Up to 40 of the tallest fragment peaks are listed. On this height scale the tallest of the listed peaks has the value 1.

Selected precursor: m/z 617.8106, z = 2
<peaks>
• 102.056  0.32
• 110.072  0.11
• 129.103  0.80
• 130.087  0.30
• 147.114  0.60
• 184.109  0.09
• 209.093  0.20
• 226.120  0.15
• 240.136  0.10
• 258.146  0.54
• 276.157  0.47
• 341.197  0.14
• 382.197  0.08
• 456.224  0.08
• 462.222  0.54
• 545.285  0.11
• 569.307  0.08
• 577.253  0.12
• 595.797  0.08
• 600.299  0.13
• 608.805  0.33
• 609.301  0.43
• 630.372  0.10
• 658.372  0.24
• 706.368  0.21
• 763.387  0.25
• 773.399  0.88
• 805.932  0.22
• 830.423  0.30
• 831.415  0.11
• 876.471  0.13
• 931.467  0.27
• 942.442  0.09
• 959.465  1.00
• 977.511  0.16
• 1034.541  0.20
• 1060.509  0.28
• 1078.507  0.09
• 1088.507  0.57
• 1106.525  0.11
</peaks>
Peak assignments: y1 +K at 147.114 | y2 +E at 276.157 | y4 +GE at 462.222 | y5 +D at 577.253 | y9 at 1078.507 | b4 at 545.285 | b5 +I at 658.372 | b6 +D at 773.399 | b7 +G at 830.423 | b8 +E at 959.465 | b9 +E at 1088.507 | y1-H2O at 129.103 | y1-NH3 at 130.087 | y2-H2O at 258.146 | y9-H2O at 1060.509 | b8-NH3 at 942.442 | a5 at 630.372 | a8 at 931.467 | parent-H2O++ at 608.805 | parent-NH3++ at 609.301 | Imm-E at 102.056
Interpretation: RTWTIDGEEK - 0.99
Modified residues: none; Formula: C53H83N15O19; Theoretical neutral mass: 1233.5990 Da; Precursor mass error: +6.2 ppm; Share of listed intensity explained: 76%; Bonds covered: 7 of 9; Source protein: IMP cyclohydrolase (C3Y92_18775, A0A4P6I548); Protein positions: 34-43

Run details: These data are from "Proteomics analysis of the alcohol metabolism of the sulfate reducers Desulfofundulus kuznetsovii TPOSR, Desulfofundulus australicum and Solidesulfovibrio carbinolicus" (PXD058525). Conditions of this sample: material: cells; genotype: wild type; treatment: electron donor: ethanol; dose: 20 mM; medium: sulfate basal medium with cobalt and vitamin B12; time: mid-exponential phase. The digestion used trypsin. For these measurements the instrument was Orbitrap Exploris 480 and fragmentation was done by HCD.